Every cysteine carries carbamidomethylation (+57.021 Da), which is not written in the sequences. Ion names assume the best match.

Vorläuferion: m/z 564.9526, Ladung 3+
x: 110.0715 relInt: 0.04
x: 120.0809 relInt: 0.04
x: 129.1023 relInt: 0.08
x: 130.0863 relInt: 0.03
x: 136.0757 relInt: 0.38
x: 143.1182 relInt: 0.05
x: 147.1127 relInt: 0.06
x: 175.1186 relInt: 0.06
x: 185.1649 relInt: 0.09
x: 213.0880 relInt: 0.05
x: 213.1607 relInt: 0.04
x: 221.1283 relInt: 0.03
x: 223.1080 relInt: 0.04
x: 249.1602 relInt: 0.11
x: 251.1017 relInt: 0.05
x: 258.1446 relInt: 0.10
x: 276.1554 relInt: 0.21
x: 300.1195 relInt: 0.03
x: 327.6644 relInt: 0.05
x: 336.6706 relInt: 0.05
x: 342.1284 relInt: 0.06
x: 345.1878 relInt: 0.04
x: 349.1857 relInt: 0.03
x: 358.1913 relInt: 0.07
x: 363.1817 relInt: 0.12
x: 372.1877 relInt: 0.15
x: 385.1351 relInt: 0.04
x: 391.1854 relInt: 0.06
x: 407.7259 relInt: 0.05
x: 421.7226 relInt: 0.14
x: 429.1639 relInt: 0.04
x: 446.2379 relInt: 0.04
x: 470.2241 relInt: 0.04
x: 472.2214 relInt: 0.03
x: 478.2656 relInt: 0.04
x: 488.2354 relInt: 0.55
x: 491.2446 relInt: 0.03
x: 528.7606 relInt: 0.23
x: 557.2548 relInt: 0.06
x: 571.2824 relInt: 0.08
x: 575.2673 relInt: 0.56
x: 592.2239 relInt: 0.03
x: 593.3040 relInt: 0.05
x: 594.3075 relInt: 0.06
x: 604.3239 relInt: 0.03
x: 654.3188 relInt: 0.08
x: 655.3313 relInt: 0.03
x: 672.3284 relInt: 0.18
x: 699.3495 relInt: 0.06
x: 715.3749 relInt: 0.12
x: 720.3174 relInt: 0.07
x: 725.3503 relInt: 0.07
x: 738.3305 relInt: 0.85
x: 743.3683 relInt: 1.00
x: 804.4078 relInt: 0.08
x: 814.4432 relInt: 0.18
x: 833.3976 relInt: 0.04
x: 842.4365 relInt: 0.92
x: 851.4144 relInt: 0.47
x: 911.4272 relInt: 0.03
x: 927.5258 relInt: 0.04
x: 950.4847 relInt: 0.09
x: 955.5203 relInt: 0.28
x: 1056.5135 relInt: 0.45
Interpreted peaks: 147.11 (y(1)), 276.16 (y(2)), 391.19 (y(3)), 488.24 (y(4)), 575.27 (y(5)), 738.33 (y(6)), 851.41 (y(7)), 950.48 (y(8)), 345.19 (b(3)), 571.28 (b(5)), 672.33 (b(6)), 336.67 (b(6) 2+), 743.37 (b(7)), 372.19 (b(7) 2+), 842.44 (b(8)), 421.72 (b(8) 2+), 955.52 (b(9)), 478.27 (b(9) 2+), 129.10 (y(1)-H2O), 130.09 (y(1)-NH3), 258.14 (y(2)-H2O), 470.22 (y(4)-H2O), 557.25 (y(5)-H2O), 720.32 (y(6)-H2O), 833.40 (y(7)-H2O), 654.32 (b(6)-H2O), 327.66 (b(6)-H2O 2+), 363.18 (b(7)-H2O 2+), 594.31 (b(11)-H2O 2+), 715.37 (a(7)), 814.44 (a(8)), 927.53 (a(9)), 185.16 (internal-VL-CO), 213.09 (internal-PD), 213.16 (internal-VL), 223.11 (internal-YS-CO), 251.10 (internal-YS), 300.12 (internal-SPD), 342.13 (internal-PDE), 429.16 (internal-SPDE), 136.08 (Imm-Y)
Leading candidate: TSRPETAVLYSPDEK - almost certain
Modifications: none
Formula: C73H117N19O27
Monoisotopic mass: 1691.8366 Da
Explained intensity: 82%
Measured neutral mass: 1691.836 Da
Stretches of unproven order: T1-R3, P4-E5

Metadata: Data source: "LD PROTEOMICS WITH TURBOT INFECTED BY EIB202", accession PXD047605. The sample comes from Scophthalmus maximus. Recorded for this sample: material: liver lipid droplets; time: 48 hours post-injection; treatment: PBS injection (control). Protein cleavage by trypsin. The mass spectrometer used was Q Exactive HF, with HCD as the fragmentation method.